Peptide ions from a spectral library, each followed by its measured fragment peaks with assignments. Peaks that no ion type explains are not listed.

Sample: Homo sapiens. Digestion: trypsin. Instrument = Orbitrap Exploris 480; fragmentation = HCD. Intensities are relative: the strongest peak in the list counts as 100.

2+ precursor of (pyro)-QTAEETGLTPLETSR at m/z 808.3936
175.118[7] (y1)
185.093[3] (a2)
195.077[2] (b2-H2O)
201.087[31] (internal-AE)
213.087[5] (b2)
215.139[3] (internal-LT)
231.097[4] (internal-ET)
241.082[5] (internal-EE-H2O)
259.093[15] (internal-EE)
262.151[5] (y2)
266.114[12] (b3-H2O)
272.161[3] (internal-TGL)
284.124[11] (b3)
312.119[7] (internal-AEE-H2O)
330.130[11] (internal-AEE)
342.130[6] (internal-EET-H2O)
360.140[3] (internal-EET)
363.199[14] (y3)
373.209[5] (internal-TGLT)
385.170[5] (a4)
395.156[4] (b4-H2O)
413.166[25] (b4)
441.234[3] (internal-TPLE)
492.242[7] (y4)
524.196[4] (b5-H2O)
542.208[10] (b5)
605.321[3] (y5)
625.244[11] (b6-H2O)
643.250[7] (b6)
682.268[24] (b7-H2O)
684.368[3] (y6-H2O)
685.351[4] (y6-NH3)
700.279[5] (b7)
702.378[100] (y6)
785.415[2] (y7-H2O)
803.425[59] (y7)
916.513[13] (y8)
955.518[4] (y9-H2O)
956.502[2] (y9-NH3)
973.530[60] (y9)
1056.565[6] (y10-H2O)
1074.580[39] (y10)
1185.610[5] (y11-H2O)
1203.621[14] (y11)
P(correct): 99%

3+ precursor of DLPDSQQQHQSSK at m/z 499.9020
129.102[30] (y1-H2O)
130.086[9] (y1-NH3)
147.113[12] (y1)
175.071[2] (internal-SS)
185.092[10] (internal-PD-CO)
201.123[100] (a2)
213.087[12] (internal-PD)
216.098[3] (internal-SQ)
216.134[2] (y2-H2O)
229.118[10] (b2)
234.145[6] (y2)
266.125[3] (internal-QH)
300.119[5] (internal-PDS)
321.177[10] (y3)
423.865[20] (y11³⁺)
428.177[4] (internal-PDSQ)
431.224[3] (y4-H2O)
432.209[4] (y4-NH3)
449.235[7] (y4)
476.732[2] (y8-H2O²⁺)
477.225[4] (y8-NH3²⁺)
520.741[3] (y9-NH3²⁺)
529.255[14] (y9²⁺)
577.763[2] (y10-H2O²⁺)
578.254[5] (y10-NH3²⁺)
586.294[11] (y5)
586.768[16] (y10²⁺)
626.287[5] (y11-H2O²⁺)
626.784[6] (y11-NH3²⁺)
635.294[23] (y11²⁺)
697.327[4] (y6-NH3)
714.353[6] (y6)
825.386[6] (y7-NH3)
842.411[7] (y7)
953.446[2] (y8-NH3)
970.469[2] (y8)
1057.503[6] (y9)
1172.529[5] (y10)
P(correct): 99%

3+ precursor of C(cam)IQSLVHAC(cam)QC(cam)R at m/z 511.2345
133.043[22] (a1)
173.128[4] (internal-SL-CO)
175.121[8] (y1)
181.109[3] (internal-HA-CO)
183.114[5] (internal-SL-H2O)
198.087[5] (internal-QS-H2O)
201.124[5] (internal-SL)
209.104[4] (internal-HA)
216.098[7] (internal-QS)
237.135[4] (internal-VH)
242.149[3] (internal-IQ)
246.127[100] (a2)
274.121[10] (b2)
311.173[7] (internal-IQS-H2O)
329.182[10] (internal-IQS)
335.149[3] (y2)
402.181[2] (b3)
416.171[38] (y6²⁺)
428.250[2] (internal-QSLV)
463.204[3] (y3)
465.705[11] (y7²⁺)
471.199[3] (b4-H2O)
522.246[3] (y8²⁺)
565.765[13] (y9²⁺)
620.789[21] (y10-H2O²⁺)
621.281[37] (y10-NH3²⁺)
623.238[19] (y4)
629.793[8] (y10²⁺)
686.341[3] (y11²⁺)
694.276[50] (y5)
814.300[2] (y6-NH3)
831.334[47] (y6)
930.402[14] (y7)
1043.492[4] (y8)
1130.523[3] (y9)
1131.532[3] (y9 iso1)
P(correct): 99%

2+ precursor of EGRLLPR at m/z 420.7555
175.119[88] (y1)
255.146[91] (y2-NH3)
272.172[86] (y2)
319.211[24] (y5-NH3²⁺)
326.147[21] (b3-NH3)
343.170[34] (b3)
385.257[47] (y3)
411.751[61] (precursor-H2O²⁺)
456.256[42] (b4)
498.340[93] (y4)
569.336[100] (b5)
694.436[38] (y6-NH3)
P(correct): 95%

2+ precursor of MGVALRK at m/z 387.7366
129.103[45] (y1-H2O)
288.140[18] (b3)
303.217[16] (y2)
416.297[33] (y3)
487.334[100] (y4)
P(correct): 85%

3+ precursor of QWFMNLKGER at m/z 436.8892
120.080[100] (imm(F))
175.119[37] (y1)
361.182[78] (y3)
424.226[47] (y7²⁺)
430.886[21] (precursor-H2O³⁺)
489.276[50] (y4)
497.760[69] (y8²⁺)
602.361[27] (y5)
689.281[37] (b5-H2O)
699.379[21] (y6-NH3)
716.404[53] (y6)
P(correct): 99%